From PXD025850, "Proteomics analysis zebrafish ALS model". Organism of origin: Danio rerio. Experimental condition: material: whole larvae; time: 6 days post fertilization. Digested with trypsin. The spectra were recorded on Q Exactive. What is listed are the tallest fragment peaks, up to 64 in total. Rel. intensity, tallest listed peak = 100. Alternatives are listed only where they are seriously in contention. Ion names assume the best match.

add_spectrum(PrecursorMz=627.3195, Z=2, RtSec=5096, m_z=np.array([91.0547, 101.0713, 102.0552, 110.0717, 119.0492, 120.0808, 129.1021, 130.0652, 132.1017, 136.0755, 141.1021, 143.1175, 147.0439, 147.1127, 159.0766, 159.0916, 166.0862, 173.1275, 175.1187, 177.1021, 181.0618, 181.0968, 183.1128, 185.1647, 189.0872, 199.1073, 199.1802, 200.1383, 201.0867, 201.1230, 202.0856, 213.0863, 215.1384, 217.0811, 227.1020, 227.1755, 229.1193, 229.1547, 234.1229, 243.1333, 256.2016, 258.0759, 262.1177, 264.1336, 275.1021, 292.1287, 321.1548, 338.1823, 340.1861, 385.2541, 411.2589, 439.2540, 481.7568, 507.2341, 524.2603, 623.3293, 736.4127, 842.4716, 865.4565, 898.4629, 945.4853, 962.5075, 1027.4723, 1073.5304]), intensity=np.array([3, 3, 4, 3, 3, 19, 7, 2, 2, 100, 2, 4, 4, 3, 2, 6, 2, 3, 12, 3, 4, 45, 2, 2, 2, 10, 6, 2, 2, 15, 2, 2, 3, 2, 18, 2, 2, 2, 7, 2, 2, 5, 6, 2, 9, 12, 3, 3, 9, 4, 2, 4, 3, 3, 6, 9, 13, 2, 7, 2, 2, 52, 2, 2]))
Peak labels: y1 175.1187; y2 338.1823; y3 524.2603; y4 623.3293; y5 736.4127; y6 865.4565; y7 962.5075; y7(2+) 481.7568; b2 292.1287; y2-17 321.1548; y3-17 507.2341; y7-17 945.4853; y8-17 1073.5304; b2-17 275.1021; a2 264.1336; PE-28 internal 199.1073; EI-28 internal 215.1384; PE internal 227.1020; EI internal 243.1333; PEI internal 340.1861; PEIV internal 439.2540; Imm-Q 101.0713; Imm-E 102.0552; Imm-Y 136.0755; Imm-W 159.0916
What it could be:
  YQPEIVWYR, 99%
Formula: C61H84N14O15
Calculated mass: 1252.6241 Da
Mass error: +0.3 ppm
Matched intensity: 61%
Cleavages seen: 7 of 8
Precursor neutral mass: 1252.624 Da